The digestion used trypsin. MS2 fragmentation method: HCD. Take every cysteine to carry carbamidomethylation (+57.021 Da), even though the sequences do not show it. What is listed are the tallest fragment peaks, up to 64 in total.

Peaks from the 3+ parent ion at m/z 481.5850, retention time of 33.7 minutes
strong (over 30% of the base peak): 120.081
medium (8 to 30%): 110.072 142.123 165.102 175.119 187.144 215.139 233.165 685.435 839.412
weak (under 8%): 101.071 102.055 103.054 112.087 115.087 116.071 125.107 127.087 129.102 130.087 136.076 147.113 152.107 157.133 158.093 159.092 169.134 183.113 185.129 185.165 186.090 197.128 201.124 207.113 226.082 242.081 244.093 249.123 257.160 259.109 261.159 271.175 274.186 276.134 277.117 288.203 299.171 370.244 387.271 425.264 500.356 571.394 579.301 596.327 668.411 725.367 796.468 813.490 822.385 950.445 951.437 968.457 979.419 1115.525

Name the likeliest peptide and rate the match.
LTLFENENGHIR
Confidence: 99%

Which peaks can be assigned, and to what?
- imm. E, 102.055
- imm. H, 110.072
- imm. R-NH3, 112.087
- imm. F, 120.081
- y1-NH3+, 158.093
- y1+, 175.119
- a2+, 187.144
- b2-H2O+, 197.128
- b2+, 215.139
- internal-EN-H2O, 226.082
- internal-LF-CO, 233.165
- internal-EN, 244.093
- internal-FE-CO, 249.123
- internal-FE-H2O, 259.109
- internal-LF, 261.159
- y2-NH3+, 271.175
- internal-FE, 277.117
- y2+, 288.203
- y3+, 425.264
- y5-NH3+, 579.301
- y5+, 596.327
- y6+, 725.367
- y7-NH3+, 822.385
- y7+, 839.412
- y8-H2O+, 950.445
- y8-NH3+, 951.437
- y8+, 968.457
- y9+, 1115.525

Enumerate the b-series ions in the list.
b2.

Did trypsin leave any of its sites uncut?
No missed sites.

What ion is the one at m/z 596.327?
The ion y5+ gives the peak at m/z 596.327; it corresponds to the last 5 residues (NGHIR), charge 1+.

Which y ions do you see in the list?
y1, y2, y3, y5, y6, y7, y8 and y9.